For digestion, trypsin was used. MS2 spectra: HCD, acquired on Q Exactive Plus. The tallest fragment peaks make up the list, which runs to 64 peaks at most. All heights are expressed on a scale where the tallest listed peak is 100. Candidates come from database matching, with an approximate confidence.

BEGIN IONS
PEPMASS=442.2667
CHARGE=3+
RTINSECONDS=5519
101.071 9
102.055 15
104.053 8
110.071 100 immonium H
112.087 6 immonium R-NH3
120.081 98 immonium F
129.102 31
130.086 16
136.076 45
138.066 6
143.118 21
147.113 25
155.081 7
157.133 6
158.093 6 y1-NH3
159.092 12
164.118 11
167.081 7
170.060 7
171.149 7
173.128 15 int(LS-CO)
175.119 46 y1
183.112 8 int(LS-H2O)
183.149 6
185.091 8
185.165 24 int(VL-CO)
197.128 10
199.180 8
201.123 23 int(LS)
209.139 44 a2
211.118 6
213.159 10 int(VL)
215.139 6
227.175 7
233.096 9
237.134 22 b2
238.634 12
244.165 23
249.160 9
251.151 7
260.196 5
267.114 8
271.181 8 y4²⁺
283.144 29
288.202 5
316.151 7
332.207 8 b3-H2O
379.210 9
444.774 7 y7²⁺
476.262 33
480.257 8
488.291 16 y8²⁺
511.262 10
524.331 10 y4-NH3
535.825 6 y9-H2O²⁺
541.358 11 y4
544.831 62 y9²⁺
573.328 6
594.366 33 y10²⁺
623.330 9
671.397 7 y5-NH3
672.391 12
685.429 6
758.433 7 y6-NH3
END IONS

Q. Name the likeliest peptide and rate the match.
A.
#1 HVLSLSFPIRR (confidence 0.99)

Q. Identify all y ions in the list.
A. y1, y4, y7, y8, y9 and y10.

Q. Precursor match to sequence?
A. Using the theoretical m/z of 442.2665, one obtains an error of +0.6 ppm.